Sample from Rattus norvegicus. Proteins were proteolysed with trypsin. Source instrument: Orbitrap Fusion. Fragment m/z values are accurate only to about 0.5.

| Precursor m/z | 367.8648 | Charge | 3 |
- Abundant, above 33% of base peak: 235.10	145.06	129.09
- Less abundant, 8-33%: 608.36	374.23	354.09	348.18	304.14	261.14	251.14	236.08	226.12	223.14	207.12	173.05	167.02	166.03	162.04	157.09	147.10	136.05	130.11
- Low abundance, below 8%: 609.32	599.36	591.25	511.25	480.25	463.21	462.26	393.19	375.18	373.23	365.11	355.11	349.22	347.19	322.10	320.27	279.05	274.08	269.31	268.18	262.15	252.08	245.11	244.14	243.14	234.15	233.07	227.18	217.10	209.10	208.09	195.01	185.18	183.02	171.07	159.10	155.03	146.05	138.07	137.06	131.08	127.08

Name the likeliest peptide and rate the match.
  TASPHPHLNK - 99%

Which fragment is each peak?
[(129.09, "y1-18"), (145.06, "a2"), (147.10, "y1"), (155.03, "b2-18"), (173.05, "b2"), (261.14, "y2"), (373.23, "y6^2"), (374.23, "y3"), (511.25, "y4"), (591.25, "b6"), (608.36, "y5"), (609.32, "y5 iso1")]

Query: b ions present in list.
b2 and b6.

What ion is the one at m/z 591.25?
m/z 591.25 = b6; the first 6 residues (TASPHP), charge 1+.

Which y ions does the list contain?
y1, y2, y3, y4, y5 and y6.